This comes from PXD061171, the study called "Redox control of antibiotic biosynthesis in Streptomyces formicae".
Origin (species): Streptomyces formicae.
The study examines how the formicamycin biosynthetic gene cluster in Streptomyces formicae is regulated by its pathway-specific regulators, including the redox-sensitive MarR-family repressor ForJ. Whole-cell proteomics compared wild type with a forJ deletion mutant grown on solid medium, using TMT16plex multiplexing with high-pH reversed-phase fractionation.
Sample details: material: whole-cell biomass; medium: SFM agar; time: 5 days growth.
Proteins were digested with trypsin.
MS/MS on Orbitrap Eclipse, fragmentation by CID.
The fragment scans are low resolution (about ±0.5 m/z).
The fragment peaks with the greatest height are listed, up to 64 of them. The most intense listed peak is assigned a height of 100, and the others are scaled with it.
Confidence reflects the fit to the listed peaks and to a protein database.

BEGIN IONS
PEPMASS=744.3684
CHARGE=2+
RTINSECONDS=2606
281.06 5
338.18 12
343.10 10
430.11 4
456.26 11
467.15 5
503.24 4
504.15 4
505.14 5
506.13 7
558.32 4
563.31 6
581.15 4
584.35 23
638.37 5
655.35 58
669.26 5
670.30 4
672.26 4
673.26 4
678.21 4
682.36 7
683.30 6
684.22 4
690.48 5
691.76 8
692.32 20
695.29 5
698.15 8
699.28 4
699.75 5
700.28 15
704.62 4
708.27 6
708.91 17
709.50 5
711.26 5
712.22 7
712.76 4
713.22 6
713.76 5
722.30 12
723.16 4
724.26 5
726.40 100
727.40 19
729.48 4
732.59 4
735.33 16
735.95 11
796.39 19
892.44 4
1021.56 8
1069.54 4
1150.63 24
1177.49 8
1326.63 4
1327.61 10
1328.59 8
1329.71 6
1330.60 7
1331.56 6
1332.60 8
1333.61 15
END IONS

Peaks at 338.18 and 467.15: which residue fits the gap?
Observed difference: 128.97. Matching residue: glutamate (E). Residue mass: 129.04.

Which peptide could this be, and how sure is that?
[+304.2071]-NTGDTVEEYR
Assignment confidence: very strong, 99%
Next best: none found

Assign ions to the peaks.
y2+ 338.18, y7++ 456.26, y3+ 467.15, b2-NH3+ 503.24, b4+ 692.32, y5+ 695.29, precursor-H2O++ 735.33, y6+ 796.39, b6+ 892.44, b7+ 1021.56, y9+ 1069.54, b8+ 1150.63

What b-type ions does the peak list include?
b4, b6, b7 and b8.

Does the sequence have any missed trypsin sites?
No missed sites.

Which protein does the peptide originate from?
Putative hydrolytic protein (KY5_5465, A0A291QGA4), residues 26 to 35.